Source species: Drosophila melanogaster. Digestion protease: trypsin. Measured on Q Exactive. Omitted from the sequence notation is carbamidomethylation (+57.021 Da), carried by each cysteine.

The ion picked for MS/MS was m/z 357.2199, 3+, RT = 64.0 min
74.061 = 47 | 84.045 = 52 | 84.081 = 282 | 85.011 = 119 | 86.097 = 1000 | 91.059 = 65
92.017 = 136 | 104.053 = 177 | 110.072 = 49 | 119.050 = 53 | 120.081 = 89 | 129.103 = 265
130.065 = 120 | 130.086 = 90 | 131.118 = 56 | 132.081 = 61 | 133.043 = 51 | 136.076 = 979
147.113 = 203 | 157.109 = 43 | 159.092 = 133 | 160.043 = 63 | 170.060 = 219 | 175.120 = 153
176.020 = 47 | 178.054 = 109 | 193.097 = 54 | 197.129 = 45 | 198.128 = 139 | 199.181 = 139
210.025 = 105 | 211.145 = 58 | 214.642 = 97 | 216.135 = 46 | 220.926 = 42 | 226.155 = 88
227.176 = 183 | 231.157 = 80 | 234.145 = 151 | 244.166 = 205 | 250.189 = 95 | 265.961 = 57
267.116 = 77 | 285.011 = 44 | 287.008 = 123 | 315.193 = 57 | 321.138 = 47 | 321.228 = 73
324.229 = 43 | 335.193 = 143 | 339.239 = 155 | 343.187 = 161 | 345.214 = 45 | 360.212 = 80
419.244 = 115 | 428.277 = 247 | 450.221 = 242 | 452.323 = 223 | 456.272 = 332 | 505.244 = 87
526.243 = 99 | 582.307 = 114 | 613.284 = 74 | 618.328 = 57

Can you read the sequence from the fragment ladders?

Given a precursor m/z of 357.2199 and a charge of 3+, the neutral mass equals 1068.638 Da.

Reading from the C-terminal end, the y series starts at water plus a proton (19.018):
y1 147.113: +128.095 = K
y2 244.166: +97.053 = P
y3 345.214: +101.048 = T
y4 505.244: +160.030 = C(+57.02)
y5 618.328: +113.084 = L/I
The whole peptide (MH+) lies 451.32 above the last y ion, matching an open gap

Here is the b series, read from the N-terminus and starting from a proton (1.007):
b2 226.155: +225.148 = a gap that may be K + P (this step gives no order)
b3 339.239: +113.084 = L/I
b4 452.323: +113.084 = L/I

Result: [gap 225.148]LLLCTPK, incomplete where a mass is shown. Leu and Ile weigh the same, so both are written L.

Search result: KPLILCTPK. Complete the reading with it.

- KP: calculated 225.148, observed 225.148
The peptide's calculated mass is 1068.637 Da.

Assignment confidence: 99%
Labelled peaks:
mz,ion
86.10,immonium L/I
84.08,immonium K-NH3
129.10,y1-H2O
452.32,b4
244.17,y2
147.11,y1
339.24,b3
130.09,y1-NH3
226.16,b2
505.24,y4
321.23,b3-H2O
618.33,y5
133.04,immonium C(cam)
74.06,y1++
345.21,y3
324.23,int PLI
Apparently also in the isolation window: RWIYDTSK (3+, m/z 356.85): y2 234.15, y3 335.19, b2 343.19, y4 450.22, b3 456.27, y5 613.28